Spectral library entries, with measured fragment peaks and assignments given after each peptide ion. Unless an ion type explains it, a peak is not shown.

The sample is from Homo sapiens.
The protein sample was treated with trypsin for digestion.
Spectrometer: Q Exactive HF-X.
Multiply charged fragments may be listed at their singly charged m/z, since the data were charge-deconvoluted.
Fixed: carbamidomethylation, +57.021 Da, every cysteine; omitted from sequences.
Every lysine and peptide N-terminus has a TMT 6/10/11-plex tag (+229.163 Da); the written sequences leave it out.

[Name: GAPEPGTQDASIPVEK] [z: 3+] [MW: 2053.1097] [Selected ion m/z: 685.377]
mz  I  Annotation
101.071  9.2  immonium Q
230.170  46.9  whole tag
358.228  18.8  b2
376.275  39.1  y1
499.214  16.4  internal PGTQD
505.318  30.5  y2
556.330  11.5  a4
584.324  84.6  b4
604.387  13.7  y3
701.439  100.0  y4
738.398  8.1  b6
821.436  6.6  b7-H2O
839.447  9.5  b7
1082.531  6.4  b9
1222.590  11.9  b11-H2O
Certainty: secure

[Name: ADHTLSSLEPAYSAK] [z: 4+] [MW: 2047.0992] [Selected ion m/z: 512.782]
mz  I  Annotation
102.055  12.0  immonium E
110.071  37.9  immonium H
136.076  100.0  immonium Y
230.170  66.3  whole tag
376.275  68.4  y1
447.313  46.5  y2
534.345  68.0  y3
553.293  9.7  b3
636.331  20.0  b4-H2O
654.341  40.9  b4
697.408  20.4  y4
749.414  11.9  b5-H2O
767.425  21.2  b5
836.446  26.3  b6-H2O
854.457  20.1  b6
923.478  56.1  b7-H2O
941.489  16.8  b7
1036.564  17.8  b8-H2O
1183.616  18.3  b9
Certainty: secure

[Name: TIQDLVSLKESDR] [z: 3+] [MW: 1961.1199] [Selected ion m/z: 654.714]
mz  I  Annotation
101.071  10.0  immonium Q
175.119  55.0  y1
230.170  100.0  whole tag
331.218  15.3  b1
377.178  9.6  y3
444.302  11.9  b2
687.388  45.0  b4
800.472  11.5  b5
1063.596  16.5  y7
1275.748  31.4  y9
1631.919  9.7  y12
1788.010  23.5  b12
1962.128  99.9  precursor
Certainty: secure

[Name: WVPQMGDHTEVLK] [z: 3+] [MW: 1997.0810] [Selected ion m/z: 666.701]
mz  I  Annotation
110.071  100.0  immonium H
226.118  21.8  internal PQ
230.170  99.1  whole tag
376.275  67.9  y1
388.254  10.5  a1
416.249  58.1  b1
487.323  12.9  a2
489.360  51.6  y2
515.318  99.8  b2
529.207  13.6  internal PQMGD
588.428  37.7  y3
717.471  39.5  y4
740.429  24.7  b4
818.518  40.8  y5
937.566  15.0  y6-H2O
955.574  14.1  y6
1043.518  43.4  b7
1152.581  22.7  a8
1180.577  17.9  b8
1253.629  8.7  a9
1263.613  16.5  b9-H2O
1281.625  11.2  b9
1392.655  10.6  b10-H2O
1410.667  11.4  b10
1465.767  10.2  y11-H2O
1483.777  17.2  y11
Certainty: secure